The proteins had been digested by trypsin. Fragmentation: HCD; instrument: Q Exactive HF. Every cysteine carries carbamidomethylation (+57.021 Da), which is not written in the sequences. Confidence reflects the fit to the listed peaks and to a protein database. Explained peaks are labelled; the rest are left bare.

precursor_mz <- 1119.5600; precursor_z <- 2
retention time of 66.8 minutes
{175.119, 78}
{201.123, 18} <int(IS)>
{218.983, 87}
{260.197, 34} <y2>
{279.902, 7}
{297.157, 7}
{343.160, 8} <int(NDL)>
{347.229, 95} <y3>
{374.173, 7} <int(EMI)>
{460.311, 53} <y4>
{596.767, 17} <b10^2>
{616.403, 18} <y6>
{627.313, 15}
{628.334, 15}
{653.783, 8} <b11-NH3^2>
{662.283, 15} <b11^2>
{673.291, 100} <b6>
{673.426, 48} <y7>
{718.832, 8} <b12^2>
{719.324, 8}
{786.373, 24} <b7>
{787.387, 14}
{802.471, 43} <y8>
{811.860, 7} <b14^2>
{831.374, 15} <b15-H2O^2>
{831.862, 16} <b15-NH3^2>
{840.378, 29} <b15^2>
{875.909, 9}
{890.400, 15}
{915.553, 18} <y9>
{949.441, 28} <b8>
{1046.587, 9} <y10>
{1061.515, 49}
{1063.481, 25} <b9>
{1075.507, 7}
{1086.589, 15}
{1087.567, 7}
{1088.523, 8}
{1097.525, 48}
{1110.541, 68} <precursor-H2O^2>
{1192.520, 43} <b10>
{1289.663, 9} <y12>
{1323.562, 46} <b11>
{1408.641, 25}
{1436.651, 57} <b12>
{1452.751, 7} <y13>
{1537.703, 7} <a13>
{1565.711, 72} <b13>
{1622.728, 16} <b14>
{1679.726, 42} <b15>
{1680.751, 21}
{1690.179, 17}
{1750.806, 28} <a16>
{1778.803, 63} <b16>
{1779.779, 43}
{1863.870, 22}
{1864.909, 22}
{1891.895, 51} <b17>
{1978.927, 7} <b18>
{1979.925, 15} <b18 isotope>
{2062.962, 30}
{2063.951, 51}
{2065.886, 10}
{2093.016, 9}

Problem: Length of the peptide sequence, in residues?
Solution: Its length is 20 residues.

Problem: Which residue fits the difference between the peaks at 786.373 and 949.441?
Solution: The residue mass of tyrosine (Y) is 163.063, which matches the gap of 163.068.

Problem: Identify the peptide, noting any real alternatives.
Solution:
1) TREGNDLYNEMIEGGVISLK [0.99]

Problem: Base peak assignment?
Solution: The ion observed at m/z 673.291 is b6. It represents the first 6 residues (TREGND), charge 1+.

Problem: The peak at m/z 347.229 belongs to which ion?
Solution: What appears at m/z 347.229 is y3, namely the last 3 residues (SLK), charge 1+.

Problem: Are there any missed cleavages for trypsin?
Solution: Yes, 1: after R2.